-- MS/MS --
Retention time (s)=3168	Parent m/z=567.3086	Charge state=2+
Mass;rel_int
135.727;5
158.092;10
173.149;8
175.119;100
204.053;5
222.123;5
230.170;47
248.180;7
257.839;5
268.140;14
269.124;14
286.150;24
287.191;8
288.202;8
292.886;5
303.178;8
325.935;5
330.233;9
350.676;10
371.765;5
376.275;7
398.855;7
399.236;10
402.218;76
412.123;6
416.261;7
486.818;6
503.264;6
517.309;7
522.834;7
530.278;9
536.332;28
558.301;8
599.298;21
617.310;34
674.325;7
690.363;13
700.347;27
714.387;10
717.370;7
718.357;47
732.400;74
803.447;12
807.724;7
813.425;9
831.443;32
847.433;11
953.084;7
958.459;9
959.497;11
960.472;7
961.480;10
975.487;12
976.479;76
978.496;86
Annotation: y1-NH3 158.09 | y1 175.12 | whole tag 230.17 | y2-NH3 286.15 | b1 287.19 | y2 303.18 | y3-NH3 399.24 | b2 402.22 | y3 416.26 | y4 517.31 | b3 530.28 | precursor-H2O(2+) 558.30 | b4-H2O 599.30 | b4 617.31 | a5 690.36 | b5-H2O 700.35 | y6-H2O 714.39 | b5 718.36 | y6 732.40 | a6 803.45 | b6-H2O 813.43 | b6 831.44 | y7 847.43 | b7 959.50
Rank 1: (+229.16)-GDQSTLQR
Conf.: 99%
Chemical formula: C43[13C]4H81N14[15N]O17
Bond coverage: 7 of 7
From protein: Acid sphingomyelinase-like phosphodiesterase 3b (SMPDL3B, Q92485)
Taxon: Homo sapiens
Measured neutral mass: 1132.603 Da
Residues the ladder does not order: none

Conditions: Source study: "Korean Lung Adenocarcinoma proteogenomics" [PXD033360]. The sample analysed here came from Homo sapiens. Enzyme used for proteolysis: trypsin. Fragmentation: HCD; instrument: Q Exactive.